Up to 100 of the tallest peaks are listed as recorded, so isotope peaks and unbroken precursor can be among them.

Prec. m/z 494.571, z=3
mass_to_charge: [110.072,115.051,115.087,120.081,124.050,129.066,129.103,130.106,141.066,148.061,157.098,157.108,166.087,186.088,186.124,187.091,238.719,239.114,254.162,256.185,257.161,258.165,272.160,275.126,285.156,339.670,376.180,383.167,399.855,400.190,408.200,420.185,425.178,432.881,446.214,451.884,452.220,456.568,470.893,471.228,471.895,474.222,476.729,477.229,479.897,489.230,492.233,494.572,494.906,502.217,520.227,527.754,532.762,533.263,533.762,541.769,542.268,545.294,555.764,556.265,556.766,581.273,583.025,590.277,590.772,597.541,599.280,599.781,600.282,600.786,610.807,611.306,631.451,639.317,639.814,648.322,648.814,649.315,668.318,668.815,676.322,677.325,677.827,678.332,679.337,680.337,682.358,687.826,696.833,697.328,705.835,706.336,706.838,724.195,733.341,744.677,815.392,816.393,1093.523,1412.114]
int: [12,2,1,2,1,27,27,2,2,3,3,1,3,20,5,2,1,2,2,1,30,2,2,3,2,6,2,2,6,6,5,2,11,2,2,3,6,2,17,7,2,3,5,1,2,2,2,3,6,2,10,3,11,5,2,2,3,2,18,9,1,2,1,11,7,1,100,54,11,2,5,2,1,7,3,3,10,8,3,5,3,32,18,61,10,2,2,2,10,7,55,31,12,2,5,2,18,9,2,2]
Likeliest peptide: AGGVSGTHHPRPGHD
P(correct): 0.99
Modified residues: none; Theoretical neutral mass: 1480.6920 Da; Observed mass: 1480.691 Da
Interpreted peaks:
- 599.28: y11++
- 678.33: y6
- 705.84: y14++
- 599.78: y11++ isotope
- 677.33: y13++
- 706.34: y14++ isotope
- 257.16: a4
- 129.10: int. GV-CO
- 129.07: b2
- 186.09: b3
- 677.83: y13++ isotope
- 815.39: y7
- 555.76: y10++
- 470.89: y14+++
- 706.84: y14++ 2nd isotope
- 110.07: immonium H
- 600.28: y11++ 2nd isotope
- 590.28: y11-H2O++
- 425.18: y4
- 648.81: y12++
- 679.34: y6 isotope
- 696.83: y14-H2O++
- 556.27: y10++ isotope
- 816.39: y7 isotope
- 649.32: y12++ isotope
- 471.23: y14+++ isotope
- 339.67: y6++
- 668.82: y13-NH3++
- 476.73: y8++
- 408.20: y7++
- 494.57: precursor+++
- 451.88: y13+++
- 275.13: int. HH
- 157.10: int. GV
- 668.32: y13-H2O++
- 383.17: int. SGTH
- 432.88: y12+++
- 285.16: b4
- 258.17: a4 isotope
- 545.29: int. PRPGH
- 600.79: y11++ 3rd isotope
- 680.34: y6 2nd isotope
- 254.16: int. PR
- 115.05: int. GG
- 130.11: int. GV-CO isotope
- 187.09: b3 isotope
- 239.11: int. TH
- 477.23: y8++ isotope
- 556.77: y10++ 2nd isotope

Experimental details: Taxonomy: Homo sapiens. SILAC-labelled U2OS cells; tryptic digest; TiO2 phosphopeptide enrichment (two rounds); SCX fractionation into 5 fractions; LC-MS/MS on Q Exactive. Experimental condition: strain: U2OS; material: cells; time: 2 h; extract: TiO2 phosphopeptide enrichment; method: SILAC; Q Exactive; fraction: TiO2 round 2, SCX fraction 05. For these spectra the fragmentation method was HCD.